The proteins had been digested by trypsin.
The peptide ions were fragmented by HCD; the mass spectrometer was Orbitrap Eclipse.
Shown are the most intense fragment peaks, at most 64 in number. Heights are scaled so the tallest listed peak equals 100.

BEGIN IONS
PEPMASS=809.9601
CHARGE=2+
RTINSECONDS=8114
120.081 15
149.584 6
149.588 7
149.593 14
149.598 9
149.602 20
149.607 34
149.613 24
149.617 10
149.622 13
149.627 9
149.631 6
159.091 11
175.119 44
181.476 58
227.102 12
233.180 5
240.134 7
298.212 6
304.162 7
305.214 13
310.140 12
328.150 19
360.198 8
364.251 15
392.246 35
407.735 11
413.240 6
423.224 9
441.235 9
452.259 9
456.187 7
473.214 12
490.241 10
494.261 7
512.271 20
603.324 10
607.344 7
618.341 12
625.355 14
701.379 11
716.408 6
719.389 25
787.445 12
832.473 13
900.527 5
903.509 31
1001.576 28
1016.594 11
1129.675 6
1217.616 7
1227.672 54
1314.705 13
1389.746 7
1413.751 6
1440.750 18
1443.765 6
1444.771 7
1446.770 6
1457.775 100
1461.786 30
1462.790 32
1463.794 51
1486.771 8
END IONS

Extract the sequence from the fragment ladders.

The precursor ion at m/z 809.9601 carries charge 2+, so its neutral mass is 1617.906 Da.

Series: y; read from: C-terminus; start: water plus a proton (19.018):
y1 175.119: +156.101 = R
y2 304.162: +129.043 = E
y3 490.241: +186.079 = W
y4 603.324: +113.083 = L/I
y5 716.408: +113.084 = L/I
y6 787.445: +71.037 = A
y7 900.527: +113.082 = L/I
y8 1001.576: +101.049 = T
y10 1227.672: +226.096 = tentatively E + P, order unknown
From: last y ion; to: whole peptide (MH+); difference: 391.24 = S with the terminal +304.21

From the N-terminus, the b series, with one proton (1.007) as its origin:
b1 392.246: +391.239 = S with the terminal +304.21
b3 618.341: +226.095 = tentatively E + P, order unknown
b4 719.389: +101.048 = T
b5 832.473: +113.084 = L/I
b6 903.509: +71.036 = A
b7 1016.594: +113.085 = L/I
b8 1129.675: +113.081 = L/I
Delta mass, final b ion to full peptide (MH+ minus water): 471.23 = unidentified residues

Partial sequence: [+304.2071]-S<gap 226.095>TLALLWER. Mass does not tell L from I, so L stands for either.

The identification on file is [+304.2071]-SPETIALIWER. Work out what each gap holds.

PE weighs 226.095, for the gap of 226.095.
The whole peptide comes to 1617.905 Da, against 1617.906 measured.

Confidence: almost certain, 99%
Peak labels:
| m/z | ion |
|---|---|
| 1227.67 | y10 |
| 175.12 | y1 |
| 392.25 | b1 |
| 903.51 | b6 |
| 1001.58 | y8 |
| 719.39 | b4 |
| 512.27 | internal PETIA |
| 328.15 | internal PET |
| 364.25 | a1 |
| 625.36 | internal PETIAL |
| 305.21 | whole tag |
| 832.47 | b5 |
| 787.45 | y6 |
| 618.34 | b3 |
| 310.14 | internal PET-H2O |
| 473.21 | y3-NH3 |
| 1016.59 | b7 |
| 159.09 | imm(W) |
| 701.38 | b4-H2O |
| 490.24 | y3 |
| 603.32 | y4 |
| 441.24 | internal PETI |
| 304.16 | y2 |
| 298.21 | internal IAL |
| 716.41 | y5 |
| 1129.68 | b8 |
| 900.53 | y7 |